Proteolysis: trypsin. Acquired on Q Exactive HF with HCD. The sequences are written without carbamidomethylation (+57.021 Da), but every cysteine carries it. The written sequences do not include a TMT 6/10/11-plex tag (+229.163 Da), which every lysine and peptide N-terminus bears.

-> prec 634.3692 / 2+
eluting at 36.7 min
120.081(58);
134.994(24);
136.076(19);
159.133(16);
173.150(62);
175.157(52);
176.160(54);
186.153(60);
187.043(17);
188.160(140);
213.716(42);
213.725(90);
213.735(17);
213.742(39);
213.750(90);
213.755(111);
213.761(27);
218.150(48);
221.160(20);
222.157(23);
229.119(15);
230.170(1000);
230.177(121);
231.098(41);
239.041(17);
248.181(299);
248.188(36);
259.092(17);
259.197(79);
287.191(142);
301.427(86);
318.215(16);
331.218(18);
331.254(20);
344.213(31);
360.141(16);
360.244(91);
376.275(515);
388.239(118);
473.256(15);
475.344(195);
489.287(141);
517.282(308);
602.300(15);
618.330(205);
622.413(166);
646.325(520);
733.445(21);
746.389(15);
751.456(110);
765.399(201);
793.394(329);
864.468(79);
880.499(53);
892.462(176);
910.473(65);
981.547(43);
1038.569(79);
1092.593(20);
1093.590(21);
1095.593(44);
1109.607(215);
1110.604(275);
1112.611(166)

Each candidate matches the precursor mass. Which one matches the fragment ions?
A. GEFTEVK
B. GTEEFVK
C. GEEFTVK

B, which is GTEEFVK. How many b and y ions does each candidate match? 6 for A, 12 for B and 6 for C.

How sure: high, 99%
Peak labels:
120.081	imm. F
230.170	tag ion
231.098	int TE
259.092	int EE
259.197	a1
287.191	b1
360.141	int TEE
360.244	a2
376.275	y1
388.239	b2
475.344	y2
489.287	a3
517.282	b3
618.330	a4
622.413	y3
646.325	b4
733.445	y4-H2O
751.456	y4
765.399	a5
793.394	b5
864.468	a6
880.499	y5
892.462	b6
981.547	y6